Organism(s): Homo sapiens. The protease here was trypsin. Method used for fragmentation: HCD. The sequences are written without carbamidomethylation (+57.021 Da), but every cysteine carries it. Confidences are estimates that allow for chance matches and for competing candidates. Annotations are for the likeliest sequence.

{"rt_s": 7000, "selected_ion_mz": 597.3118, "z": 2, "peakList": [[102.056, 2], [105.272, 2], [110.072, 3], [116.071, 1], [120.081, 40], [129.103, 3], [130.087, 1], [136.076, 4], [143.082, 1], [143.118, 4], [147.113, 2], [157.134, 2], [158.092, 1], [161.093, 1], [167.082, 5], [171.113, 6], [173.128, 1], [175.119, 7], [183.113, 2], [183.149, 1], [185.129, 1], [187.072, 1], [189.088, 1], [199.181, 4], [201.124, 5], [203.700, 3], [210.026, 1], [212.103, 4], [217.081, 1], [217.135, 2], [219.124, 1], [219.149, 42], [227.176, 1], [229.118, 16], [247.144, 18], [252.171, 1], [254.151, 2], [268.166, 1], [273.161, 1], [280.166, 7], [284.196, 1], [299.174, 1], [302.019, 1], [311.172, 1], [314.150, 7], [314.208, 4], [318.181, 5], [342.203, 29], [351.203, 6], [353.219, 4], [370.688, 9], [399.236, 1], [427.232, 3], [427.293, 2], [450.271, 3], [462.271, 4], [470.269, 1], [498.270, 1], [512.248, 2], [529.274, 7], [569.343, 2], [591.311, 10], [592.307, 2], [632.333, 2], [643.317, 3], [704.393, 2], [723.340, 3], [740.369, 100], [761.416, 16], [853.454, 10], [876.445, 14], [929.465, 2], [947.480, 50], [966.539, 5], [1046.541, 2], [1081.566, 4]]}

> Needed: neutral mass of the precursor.
(m/z − 1.00728) × 2 = 1192.609 Da.

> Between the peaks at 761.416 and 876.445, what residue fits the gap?
The two peaks differ by 115.029; this matches asparagine (N) with deamidation, residue mass 115.027.

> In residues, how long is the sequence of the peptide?
Residues: 11.

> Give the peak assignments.
102.06 immonium E
120.08 immonium F
143.12 int(VA-CO)
158.09 y1-NH3
171.11 int(VA)
173.13 int(SI-CO)
175.12 y1
183.11 int(SI-H2O)
187.07 int(AN(deam))
189.09 int(ES-CO)
201.12 int(SI)
217.08 int(ES)
219.15 a2
247.14 b2
318.18 b3
462.27 y4
591.31 y5
704.39 y6
761.42 y7
876.45 y8
929.47 y9-H2O
947.48 y9
1046.54 y10

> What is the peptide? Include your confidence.
FVAN(deam)GIESSIR [99%]

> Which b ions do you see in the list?
b2 and b3.

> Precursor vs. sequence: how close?
m/z calculated: 597.3117. Resulting error: +0.2 ppm.

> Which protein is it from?
Obscurin (OBSCN, Q5VST9), residues 684 to 694.

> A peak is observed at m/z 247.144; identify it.
The signal at m/z 247.144 is annotated b2: the first 2 residues (FV), charge 1+.